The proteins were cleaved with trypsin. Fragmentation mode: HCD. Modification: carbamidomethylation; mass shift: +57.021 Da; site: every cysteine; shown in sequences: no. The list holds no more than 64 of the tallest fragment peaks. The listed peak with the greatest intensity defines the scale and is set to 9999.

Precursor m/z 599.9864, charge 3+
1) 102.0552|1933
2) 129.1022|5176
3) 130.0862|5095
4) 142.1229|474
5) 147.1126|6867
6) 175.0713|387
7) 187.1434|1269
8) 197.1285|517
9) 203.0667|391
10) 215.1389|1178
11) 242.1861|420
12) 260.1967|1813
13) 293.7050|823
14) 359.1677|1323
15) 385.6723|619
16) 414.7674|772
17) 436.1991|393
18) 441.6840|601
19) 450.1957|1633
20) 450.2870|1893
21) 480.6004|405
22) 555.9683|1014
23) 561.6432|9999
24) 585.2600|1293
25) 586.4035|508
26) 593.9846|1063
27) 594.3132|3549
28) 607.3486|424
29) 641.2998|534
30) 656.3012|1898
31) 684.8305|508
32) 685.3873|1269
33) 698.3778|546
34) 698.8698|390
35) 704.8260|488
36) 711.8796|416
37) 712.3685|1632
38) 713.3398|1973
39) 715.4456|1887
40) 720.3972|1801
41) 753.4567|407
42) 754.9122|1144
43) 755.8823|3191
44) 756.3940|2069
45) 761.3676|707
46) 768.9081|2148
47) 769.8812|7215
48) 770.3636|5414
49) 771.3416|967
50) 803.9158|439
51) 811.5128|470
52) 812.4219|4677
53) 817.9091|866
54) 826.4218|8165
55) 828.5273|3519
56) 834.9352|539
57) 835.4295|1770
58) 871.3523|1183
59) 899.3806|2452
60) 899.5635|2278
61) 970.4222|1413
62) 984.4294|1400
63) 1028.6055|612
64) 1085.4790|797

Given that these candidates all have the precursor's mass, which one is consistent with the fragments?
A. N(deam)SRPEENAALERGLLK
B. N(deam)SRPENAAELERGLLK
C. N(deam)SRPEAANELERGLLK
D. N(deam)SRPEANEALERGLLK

Chosen: D (N(deam)SRPEANEALERGLLK).

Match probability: 0.95
Fragment assignments: 147.1126 = y(1); 260.1967 = y(2); 187.1434 = y(3)(2+); 586.4035 = y(5); 293.7050 = y(5)(2+); 715.4456 = y(6); 828.5273 = y(7); 414.7674 = y(7)(2+); 899.5635 = y(8); 450.2870 = y(8)(2+); 1028.6055 = y(9); 607.3486 = y(11)(2+); 720.3972 = y(13)(2+); 480.6004 = y(13)(3+); 561.6432 = y(15)(3+); 203.0667 = b(2); 359.1677 = b(3); 585.2600 = b(5); 656.3012 = b(6); 385.6723 = b(7)(2+); 899.3806 = b(8); 450.1957 = b(8)(2+); 970.4222 = b(9); 684.8305 = b(12)(2+); 713.3398 = b(13)(2+); 769.8812 = b(14)(2+); 826.4218 = b(15)(2+); 129.1022 = y(1)-H2O; 130.0862 = y(1)-NH3; 242.1861 = y(2)-H2O; 711.8796 = y(13)-NH3(2+); 441.6840 = b(8)-NH3(2+); 704.8260 = b(13)-NH3(2+); 761.3676 = b(14)-NH3(2+); 817.9091 = b(15)-NH3(2+); 175.0713 = a(2); 593.9846 = p-H2O(3+); 594.3132 = p-NH3(3+); 102.0552 = imm(E)